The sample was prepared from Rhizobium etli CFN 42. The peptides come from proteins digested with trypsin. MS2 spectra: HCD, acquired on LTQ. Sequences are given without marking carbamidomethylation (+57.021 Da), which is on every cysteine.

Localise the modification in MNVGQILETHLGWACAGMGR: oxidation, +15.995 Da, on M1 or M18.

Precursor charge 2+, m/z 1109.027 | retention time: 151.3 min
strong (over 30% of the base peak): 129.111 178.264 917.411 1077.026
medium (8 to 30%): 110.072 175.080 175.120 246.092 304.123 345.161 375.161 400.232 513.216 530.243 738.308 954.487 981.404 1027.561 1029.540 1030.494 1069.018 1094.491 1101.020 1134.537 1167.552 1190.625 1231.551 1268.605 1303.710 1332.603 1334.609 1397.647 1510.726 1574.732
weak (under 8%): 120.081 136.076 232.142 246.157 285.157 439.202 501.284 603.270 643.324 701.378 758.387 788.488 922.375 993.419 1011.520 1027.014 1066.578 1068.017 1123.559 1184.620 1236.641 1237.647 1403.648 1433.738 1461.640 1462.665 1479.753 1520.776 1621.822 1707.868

MNVGQILETHLGWACAGM[+15.9949]GR, modified at M18. With the modification on M18 there is a fit to b2 at 246.092, y9 at 981.404 and y14 at 1574.732; with it on M1 there is not.

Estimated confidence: high
Assigned peaks: 175.12 [y1] | 232.14 [y2] | 738.31 [y7] | 981.40 [y9] | 1094.49 [y10] | 1231.55 [y11] | 1332.60 [y12] | 1461.64 [y13] | 1574.73 [y14] | 246.09 [b2] | 345.16 [b3] | 530.24 [b5] | 643.32 [b6] | 1123.56 [b10] | 1236.64 [b11] | 1479.75 [b13] | 603.27 [y6-CH4SO] | 917.41 [y9-CH4SO] | 1030.49 [y10-CH4SO] | 1167.55 [y11-CH4SO] | 1268.61 [y12-CH4SO] | 1397.65 [y13-CH4SO] | 1510.73 [y14-CH4SO] | 513.22 [b5-NH3] | 1077.03 [parent-CH4SO^2+] | 285.16 [VGQ internal] | 110.07 [imm(H)] | 1237.65 [b11 13C]